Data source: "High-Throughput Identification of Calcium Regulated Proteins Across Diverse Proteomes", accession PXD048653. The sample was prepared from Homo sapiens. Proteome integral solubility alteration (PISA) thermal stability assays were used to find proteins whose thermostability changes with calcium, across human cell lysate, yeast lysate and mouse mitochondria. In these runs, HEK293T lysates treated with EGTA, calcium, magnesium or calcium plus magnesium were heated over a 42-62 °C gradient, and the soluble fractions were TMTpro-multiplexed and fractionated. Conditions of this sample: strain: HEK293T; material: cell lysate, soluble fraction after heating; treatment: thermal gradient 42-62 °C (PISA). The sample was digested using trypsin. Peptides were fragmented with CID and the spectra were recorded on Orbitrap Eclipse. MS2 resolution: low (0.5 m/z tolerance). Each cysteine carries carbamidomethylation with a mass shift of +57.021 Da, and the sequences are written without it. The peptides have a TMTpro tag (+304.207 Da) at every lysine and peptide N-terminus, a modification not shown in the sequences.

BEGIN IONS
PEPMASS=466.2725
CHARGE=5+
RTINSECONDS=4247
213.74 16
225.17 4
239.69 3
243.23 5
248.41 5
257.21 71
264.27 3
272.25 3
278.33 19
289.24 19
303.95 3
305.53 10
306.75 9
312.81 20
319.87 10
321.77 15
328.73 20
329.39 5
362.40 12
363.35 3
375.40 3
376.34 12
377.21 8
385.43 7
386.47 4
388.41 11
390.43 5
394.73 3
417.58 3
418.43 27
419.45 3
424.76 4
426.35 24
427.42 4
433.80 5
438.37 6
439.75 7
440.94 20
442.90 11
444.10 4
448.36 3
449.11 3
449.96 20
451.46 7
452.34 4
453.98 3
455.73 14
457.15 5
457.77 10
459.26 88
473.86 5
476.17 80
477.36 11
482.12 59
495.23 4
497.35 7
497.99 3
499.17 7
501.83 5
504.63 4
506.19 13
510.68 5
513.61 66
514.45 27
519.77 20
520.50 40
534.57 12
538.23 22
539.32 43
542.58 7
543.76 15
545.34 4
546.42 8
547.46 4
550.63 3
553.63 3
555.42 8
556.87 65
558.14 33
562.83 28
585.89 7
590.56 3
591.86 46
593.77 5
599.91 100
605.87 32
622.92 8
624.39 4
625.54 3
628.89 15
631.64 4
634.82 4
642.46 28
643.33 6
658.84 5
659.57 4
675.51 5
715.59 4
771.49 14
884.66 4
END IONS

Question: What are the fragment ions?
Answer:
| m/z | ion |
|---|---|
| 213.74 | y3 2+ |
| 257.21 | y4 2+ |
| 272.25 | y2-NH3 |
| 278.33 | b2 2+ |
| 289.24 | y2 |
| 321.77 | y5 2+ |
| 328.73 | b3 2+ |
| 390.43 | a1 |
| 418.43 | b1 |
| 419.45 | b1 isotope |
| 426.35 | y3 |
| 427.42 | y3 isotope |
| 442.90 | y7 2+ |
| 449.96 | b5 2+ |
| 482.12 | b7 3+ |
| 520.50 | y10 3+ |
| 555.42 | b2 |
| 558.14 | y11 3+ |
| 591.86 | y12 3+ |
| 605.87 | b10 3+ |
| 624.39 | y5-H2O |
| 642.46 | y5 |
| 643.33 | y5 isotope |
| 771.49 | y6 |

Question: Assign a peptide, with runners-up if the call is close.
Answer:
- IHTLELKLEESHNR (confidence 99%)

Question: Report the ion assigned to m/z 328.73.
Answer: m/z 328.73 is identified as b3 2+, representing the first 3 residues (IHT), charge 2+.

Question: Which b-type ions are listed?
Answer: b1, b2, b3, b5, b7 and b10.